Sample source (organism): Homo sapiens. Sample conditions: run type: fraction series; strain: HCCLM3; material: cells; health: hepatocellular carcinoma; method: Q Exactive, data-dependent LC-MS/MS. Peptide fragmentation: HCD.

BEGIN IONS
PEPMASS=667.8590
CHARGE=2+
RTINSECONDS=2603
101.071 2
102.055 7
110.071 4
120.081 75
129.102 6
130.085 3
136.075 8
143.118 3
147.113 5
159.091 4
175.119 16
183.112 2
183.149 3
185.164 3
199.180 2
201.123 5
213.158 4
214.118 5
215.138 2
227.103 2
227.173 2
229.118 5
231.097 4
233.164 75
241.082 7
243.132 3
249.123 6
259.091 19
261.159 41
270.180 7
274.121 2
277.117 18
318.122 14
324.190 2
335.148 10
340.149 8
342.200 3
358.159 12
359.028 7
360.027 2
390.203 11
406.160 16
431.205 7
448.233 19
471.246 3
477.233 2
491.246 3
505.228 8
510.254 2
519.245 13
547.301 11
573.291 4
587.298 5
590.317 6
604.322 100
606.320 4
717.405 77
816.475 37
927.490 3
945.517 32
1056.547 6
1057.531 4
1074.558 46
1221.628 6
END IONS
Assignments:
102.055,imm E
120.081,imm F
175.119,y(1)
185.164,internal-VL-CO
201.123,internal-EV-CO
213.158,internal-VL
229.118,internal-EV
231.097,internal-EE-CO
233.164,a(2)
241.082,internal-EE-H2O
249.123,internal-FE-CO
259.091,internal-EE
261.159,b(2)
270.180,internal-VLG
274.121,internal-IC(+57.02)
277.117,internal-FE
318.122,y(2)-NH3
324.190,internal-EVL-H2O
335.148,y(2)
340.149,internal-EEV-H2O
342.200,internal-EVL
358.159,internal-EEV
390.203,b(3)
406.160,internal-FEE
431.205,y(3)-NH3
448.233,y(3)
471.246,internal-EEVL
491.246,a(4)
505.228,internal-FEEV
519.245,b(4)
547.301,y(4)
587.298,y(5)-NH3
604.322,y(5)
717.405,y(6)
816.475,y(7)
945.517,y(8)
1056.547,y(9)-H2O
1057.531,y(9)-NH3
1074.558,y(9)
1221.628,y(10)
Ranked matches:
* LFEEVLGVIC(+57.02)R, probability 99%
Formula: C60H99N15O17S; Error: -2.2 ppm; Explained intensity: 90%; Cleavages seen: 10 of 10; Protein: Unhealthy ribosome biogenesis protein 2 homolog (URB2, Q14146); Position in protein: 469-479; Protein's organism: Homo sapiens; Observed mass: 1333.703 Da; Order not fixed by the main ion series: none